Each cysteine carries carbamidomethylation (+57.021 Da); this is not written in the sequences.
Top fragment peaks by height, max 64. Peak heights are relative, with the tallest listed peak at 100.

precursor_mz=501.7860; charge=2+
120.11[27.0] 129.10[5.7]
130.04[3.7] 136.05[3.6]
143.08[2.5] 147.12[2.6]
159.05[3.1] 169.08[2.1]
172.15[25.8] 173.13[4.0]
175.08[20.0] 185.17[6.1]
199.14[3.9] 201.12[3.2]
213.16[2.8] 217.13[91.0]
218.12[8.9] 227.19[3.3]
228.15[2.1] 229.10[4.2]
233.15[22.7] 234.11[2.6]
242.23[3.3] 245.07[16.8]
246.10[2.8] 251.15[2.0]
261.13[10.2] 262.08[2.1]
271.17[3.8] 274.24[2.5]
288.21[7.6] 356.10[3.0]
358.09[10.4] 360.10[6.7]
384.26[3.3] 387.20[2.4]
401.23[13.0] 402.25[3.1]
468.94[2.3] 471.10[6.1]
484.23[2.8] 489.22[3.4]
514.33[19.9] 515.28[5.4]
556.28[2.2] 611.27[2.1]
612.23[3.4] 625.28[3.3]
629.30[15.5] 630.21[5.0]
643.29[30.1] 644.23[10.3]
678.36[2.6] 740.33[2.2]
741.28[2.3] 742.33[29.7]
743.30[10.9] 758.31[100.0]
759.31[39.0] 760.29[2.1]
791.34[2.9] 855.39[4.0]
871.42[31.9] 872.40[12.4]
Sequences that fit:
  MLDEILIR (confidence 0.99)
PTMs: none
Chemical formula: C44H79N11O13S
Theoretical neutral mass: 1001.5580 Da
Error: -0.5 ppm
Intensity explained: 62%
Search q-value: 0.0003
Protein: Bifunctional lysine-specific demethylase and histidyl-hydroxylase NO66 (NO66, Q7K4H4)
Protein positions: 257-264
Species: Drosophila melanogaster
Peak identities:
| m/z | ion |
|---|---|
| 175.08 | y1 |
| 217.13 | a2 |
| 245.07 | b2 |
| 271.17 | y2-NH3 |
| 288.21 | y2 |
| 360.10 | b3 |
| 384.26 | y3-NH3 |
| 401.23 | y3 |
| 402.25 | y3 isotope |
| 471.10 | b4-H2O |
| 489.22 | b4 |
| 514.33 | y4 |
| 515.28 | y4 isotope |
| 625.28 | y5-H2O |
| 643.29 | y5 |
| 644.23 | y5 isotope |
| 740.33 | y6-H2O |
| 758.31 | y6 |
| 759.31 | y6 isotope |
| 871.42 | y7 |
| 872.40 | y7 isotope |

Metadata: Species in the dataset: Drosophila melanogaster and Homo sapiens. Experimental condition: strain: S2. Cleaved with trypsin. Instrument used: Orbitrap Fusion. MS2 resolution: low (0.5 m/z tolerance).